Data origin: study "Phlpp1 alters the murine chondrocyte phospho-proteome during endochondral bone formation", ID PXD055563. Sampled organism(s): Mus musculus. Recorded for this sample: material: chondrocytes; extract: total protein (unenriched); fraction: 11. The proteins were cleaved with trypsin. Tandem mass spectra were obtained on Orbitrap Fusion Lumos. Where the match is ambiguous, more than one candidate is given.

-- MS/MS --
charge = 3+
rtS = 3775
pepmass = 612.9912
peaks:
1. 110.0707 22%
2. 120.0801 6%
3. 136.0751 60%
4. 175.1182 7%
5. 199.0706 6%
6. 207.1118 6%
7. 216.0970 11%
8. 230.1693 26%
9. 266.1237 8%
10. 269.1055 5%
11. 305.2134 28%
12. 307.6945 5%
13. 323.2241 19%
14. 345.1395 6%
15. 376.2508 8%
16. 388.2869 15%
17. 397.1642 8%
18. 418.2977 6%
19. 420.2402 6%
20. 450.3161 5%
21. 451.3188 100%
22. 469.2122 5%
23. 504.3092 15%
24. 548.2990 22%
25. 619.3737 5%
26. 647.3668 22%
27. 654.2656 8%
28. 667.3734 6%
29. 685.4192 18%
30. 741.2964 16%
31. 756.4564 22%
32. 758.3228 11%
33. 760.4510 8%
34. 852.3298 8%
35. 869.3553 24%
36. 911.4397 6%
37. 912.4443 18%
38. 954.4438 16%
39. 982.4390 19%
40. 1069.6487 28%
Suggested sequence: TNEQMHQLVAAYK[+304.2071] (prob. 99%)
Theoretical neutral mass: 1835.9525 Da | Mass error: -0.4 ppm | Bonds covered: 9 of 12 | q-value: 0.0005 | Precursor neutral mass: 1835.952 Da | Order taken from the database: T1-N2, Q4-H6
Assignments: immonium H 110.0707 | immonium Y 136.0751 | b2-NH3 199.0706 | b2 216.0970 | internal HQ 266.1237 | internal MH 269.1055 | cleaved tag 305.2134 | y2^2 307.6945 | b3 345.1395 | internal QMH 397.1642 | y1 451.3188 | y3 685.4192 | b6 741.2964 | y4 756.4564 | b7-NH3 852.3298 | b7 869.3553 | a8 954.4438 | b8 982.4390